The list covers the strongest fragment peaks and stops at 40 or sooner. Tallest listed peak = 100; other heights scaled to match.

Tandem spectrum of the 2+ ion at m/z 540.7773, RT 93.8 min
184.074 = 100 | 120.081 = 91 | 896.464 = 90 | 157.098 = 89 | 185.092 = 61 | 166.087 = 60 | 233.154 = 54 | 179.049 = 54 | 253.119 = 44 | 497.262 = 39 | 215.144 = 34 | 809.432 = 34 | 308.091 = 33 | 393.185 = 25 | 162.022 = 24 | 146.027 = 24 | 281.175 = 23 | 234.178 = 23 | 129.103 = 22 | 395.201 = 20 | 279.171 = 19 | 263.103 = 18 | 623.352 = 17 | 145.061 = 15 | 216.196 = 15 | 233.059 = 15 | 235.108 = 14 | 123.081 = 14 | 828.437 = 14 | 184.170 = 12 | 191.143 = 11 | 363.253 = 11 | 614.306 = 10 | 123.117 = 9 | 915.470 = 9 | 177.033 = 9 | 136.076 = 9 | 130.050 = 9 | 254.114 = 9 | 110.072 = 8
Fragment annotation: y1 +F at 166.087, y2 +S at 253.119, y5 +RLT at 623.352, y6 +W at 809.432, y7 +S at 896.464, y8 2+ +P at 497.262, b2 +SP at 185.092, b5 +SWR at 614.306, b7 +LT at 828.437, b8 +S at 915.470, y2-H2O at 235.108, b3-H2O at 254.114, a2 at 157.098, imm. F at 120.081
Peptide call: SPSWRLTSF
Reliability: 0.99
Calculated mass: 1079.5400 Da
Mass error: +0.0 ppm
Share of listed intensity explained: 49%
Bonds covered: 7 of 8
From protein: Selenide, water dikinase 2 (Sephs2, P97364)
Measured neutral mass: 1079.540 Da
Stretches of unproven order: L6-T7

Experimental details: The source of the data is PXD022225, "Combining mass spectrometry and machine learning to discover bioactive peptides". Biological source: Mus musculus. No digest: the peptides were measured without adding a protease. Ions fragmented via HCD.